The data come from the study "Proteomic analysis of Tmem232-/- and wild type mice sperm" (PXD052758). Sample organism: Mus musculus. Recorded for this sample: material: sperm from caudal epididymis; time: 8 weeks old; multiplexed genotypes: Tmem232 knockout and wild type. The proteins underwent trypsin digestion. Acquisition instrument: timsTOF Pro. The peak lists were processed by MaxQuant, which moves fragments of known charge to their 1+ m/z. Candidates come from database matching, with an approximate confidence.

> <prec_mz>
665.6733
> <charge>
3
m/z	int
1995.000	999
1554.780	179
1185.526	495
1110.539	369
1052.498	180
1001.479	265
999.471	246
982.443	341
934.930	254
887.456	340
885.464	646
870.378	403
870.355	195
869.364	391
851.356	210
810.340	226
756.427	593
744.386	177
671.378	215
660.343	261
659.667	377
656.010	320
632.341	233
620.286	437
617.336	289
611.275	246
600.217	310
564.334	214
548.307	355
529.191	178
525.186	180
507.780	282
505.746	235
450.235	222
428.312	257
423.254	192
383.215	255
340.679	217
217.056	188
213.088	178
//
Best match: [Delta:H(2)C(2)]-SRPEDEELKELYGLYK (very low, 35%); alternatively anything else (moderate, 65%)
Observed mass: 1993.998 Da
Peak annotations: precursor = 1995.000, y7 = 885.464, y6 = 756.427, b10++ = 620.286, b7 = 869.364, precursor-H2O+++ = 659.667, b9 = 1110.539, b8 = 982.443, b5 = 611.275, b7-H2O = 851.356, y3 = 423.254